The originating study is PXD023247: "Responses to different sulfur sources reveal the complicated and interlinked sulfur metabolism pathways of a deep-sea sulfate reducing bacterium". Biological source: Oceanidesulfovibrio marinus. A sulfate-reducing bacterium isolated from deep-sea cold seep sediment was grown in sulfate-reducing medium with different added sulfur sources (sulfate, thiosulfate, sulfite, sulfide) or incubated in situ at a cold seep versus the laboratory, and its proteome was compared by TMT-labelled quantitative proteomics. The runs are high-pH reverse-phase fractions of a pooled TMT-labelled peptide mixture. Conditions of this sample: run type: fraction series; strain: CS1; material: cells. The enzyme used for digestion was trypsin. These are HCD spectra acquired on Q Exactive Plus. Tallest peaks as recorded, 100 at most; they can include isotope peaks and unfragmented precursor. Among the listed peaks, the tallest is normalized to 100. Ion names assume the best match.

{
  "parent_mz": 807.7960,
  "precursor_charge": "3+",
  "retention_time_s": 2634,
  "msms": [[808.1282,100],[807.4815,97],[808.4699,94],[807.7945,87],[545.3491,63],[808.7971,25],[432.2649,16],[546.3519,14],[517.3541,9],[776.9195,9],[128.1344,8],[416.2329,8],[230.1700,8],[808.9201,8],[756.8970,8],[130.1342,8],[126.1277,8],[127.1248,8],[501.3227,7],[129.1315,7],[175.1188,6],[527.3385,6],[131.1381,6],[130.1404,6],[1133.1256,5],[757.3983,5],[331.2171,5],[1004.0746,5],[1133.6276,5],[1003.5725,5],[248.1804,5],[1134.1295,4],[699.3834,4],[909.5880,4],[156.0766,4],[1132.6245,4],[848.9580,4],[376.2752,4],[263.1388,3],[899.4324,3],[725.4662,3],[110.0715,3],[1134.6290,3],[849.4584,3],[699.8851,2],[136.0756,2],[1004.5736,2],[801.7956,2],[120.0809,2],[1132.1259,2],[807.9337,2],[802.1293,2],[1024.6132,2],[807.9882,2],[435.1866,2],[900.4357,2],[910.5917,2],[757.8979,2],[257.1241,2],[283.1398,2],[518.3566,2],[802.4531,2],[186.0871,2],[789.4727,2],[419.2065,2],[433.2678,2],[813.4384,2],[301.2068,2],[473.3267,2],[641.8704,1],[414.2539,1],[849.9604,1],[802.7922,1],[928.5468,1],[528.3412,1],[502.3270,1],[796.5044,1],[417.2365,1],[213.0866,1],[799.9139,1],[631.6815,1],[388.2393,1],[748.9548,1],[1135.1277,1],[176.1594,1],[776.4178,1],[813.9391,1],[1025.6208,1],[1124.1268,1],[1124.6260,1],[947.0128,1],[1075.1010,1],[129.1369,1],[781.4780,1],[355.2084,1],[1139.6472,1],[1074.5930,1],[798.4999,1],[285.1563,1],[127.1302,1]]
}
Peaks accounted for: imm(H) = 110.0715, reporter = 126.1277, reporter = 127.1248, reporter = 127.1302, reporter = 128.1344, reporter = 129.1315, reporter = 129.1369, reporter = 130.1342, reporter = 130.1404, reporter = 131.1381, y1 = 175.1188, whole tag = 230.1700, b1 = 301.2068, a2 = 388.2393, b2 = 416.2329, b2 isotope = 417.2365, b7++ = 641.8704, b8++ = 699.3834, b8++ isotope = 699.8851, y7 = 725.4662, y12++ = 748.9548, b9++ = 756.8970, b9++ isotope = 757.3983, b9++ 2nd isotope = 757.8979, y8 = 796.5044, parent-H2O+++ = 801.7956, parent-H2O+++ isotope = 802.1293, parent+++ = 807.7945, parent+++ isotope = 808.1282, parent+++ 2nd isotope = 808.4699, parent+++ 3rd isotope = 808.7971, b10++ = 813.4384, b10++ isotope = 813.9391, b11++ = 848.9580, b11++ isotope = 849.4584, b11++ 2nd isotope = 849.9604, y9 = 909.5880, y9 isotope = 910.5917, b13++ = 947.0128, y10 = 1024.6132, y10 isotope = 1025.6208, b16++ = 1074.5930, b16++ isotope = 1075.1010, y11 = 1139.6472
Proposed peptides:
1. [+229.1629]-ADHC[+57.0215]IVK[+229.1629]DDLAPVLAAVR, probability 0.99
Mods: a TMT 6/10/11-plex tag on the N-terminus, carbamidomethylation on C4 and a TMT 6/10/11-plex tag on K7
Mass error: +1.9 ppm
Bonds covered: 11 of 17
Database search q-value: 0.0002
Source protein: Flavodoxin family protein (E8L03_05285, A0ABX6NCP4)
Position in protein: 57-74
Protein's organism: Oceanidesulfovibrio marinus
Residues whose order the peaks leave open: H3-V6, P12-V13, L14-A16